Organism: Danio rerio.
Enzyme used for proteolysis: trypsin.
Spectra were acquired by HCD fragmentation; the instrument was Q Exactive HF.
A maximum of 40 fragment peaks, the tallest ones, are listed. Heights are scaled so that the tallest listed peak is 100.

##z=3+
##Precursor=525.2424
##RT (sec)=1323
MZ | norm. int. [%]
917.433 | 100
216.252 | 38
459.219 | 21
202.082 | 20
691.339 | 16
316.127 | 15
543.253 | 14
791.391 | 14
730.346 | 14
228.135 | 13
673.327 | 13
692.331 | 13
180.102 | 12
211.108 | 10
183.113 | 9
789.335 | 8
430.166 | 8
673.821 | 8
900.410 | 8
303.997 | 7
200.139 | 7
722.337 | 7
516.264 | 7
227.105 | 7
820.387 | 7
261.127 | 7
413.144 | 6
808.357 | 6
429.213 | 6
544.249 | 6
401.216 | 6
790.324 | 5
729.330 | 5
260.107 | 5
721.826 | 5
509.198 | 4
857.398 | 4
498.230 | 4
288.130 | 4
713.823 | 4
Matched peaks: y6 = 729.330 | b2 = 260.107 | y12(2+) = 721.826 | y7 = 857.398
Sequence: MQEQTVQMEHQGK (good)
Modified residues: none | Calculated monoisotopic mass: 1572.7025 Da | Share of listed intensity explained: 4% | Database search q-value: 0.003 | Protein: ATPase family AAA domain containing 3 (atad3, Q6NZU8) | Protein positions: 74-86 | Taxon: Danio rerio